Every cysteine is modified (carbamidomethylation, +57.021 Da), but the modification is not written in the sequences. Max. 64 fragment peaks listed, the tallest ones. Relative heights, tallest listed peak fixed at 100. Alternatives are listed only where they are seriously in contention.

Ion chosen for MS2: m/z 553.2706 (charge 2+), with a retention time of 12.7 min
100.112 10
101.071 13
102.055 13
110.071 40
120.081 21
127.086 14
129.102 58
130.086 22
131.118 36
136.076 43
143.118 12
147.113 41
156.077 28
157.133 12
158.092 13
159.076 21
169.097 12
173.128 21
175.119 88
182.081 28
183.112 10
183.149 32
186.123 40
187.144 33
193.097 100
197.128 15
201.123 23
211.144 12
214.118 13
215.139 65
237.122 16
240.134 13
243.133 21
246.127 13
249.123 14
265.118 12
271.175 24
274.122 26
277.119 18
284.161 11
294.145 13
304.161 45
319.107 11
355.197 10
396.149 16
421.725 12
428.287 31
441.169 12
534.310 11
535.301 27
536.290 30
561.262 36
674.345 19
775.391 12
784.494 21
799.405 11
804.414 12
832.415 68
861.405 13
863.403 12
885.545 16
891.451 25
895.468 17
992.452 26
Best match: ICGTIAADER - 0.99
PTMs: only the fixed ones | Molecular formula: C44H76N14O17S | Precursor error: +3.0 ppm | Share of listed intensity explained: 24% | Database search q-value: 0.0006 | Stretches of unproven order: A6-D8
Fragment ions: y1 175.119; y2 304.161; y5 561.262; y6 674.345; y7 775.391; y8 832.415; y9 992.452; b2 274.122; y1-NH3 158.092; a2 246.127; internal-CGT 319.107; imm. E 102.055

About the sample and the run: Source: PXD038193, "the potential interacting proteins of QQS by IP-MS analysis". Sample organism: Arabidopsis thaliana. The proteins underwent trypsin digestion. Tandem mass spectra were obtained on LTQ by means of HCD fragmentation.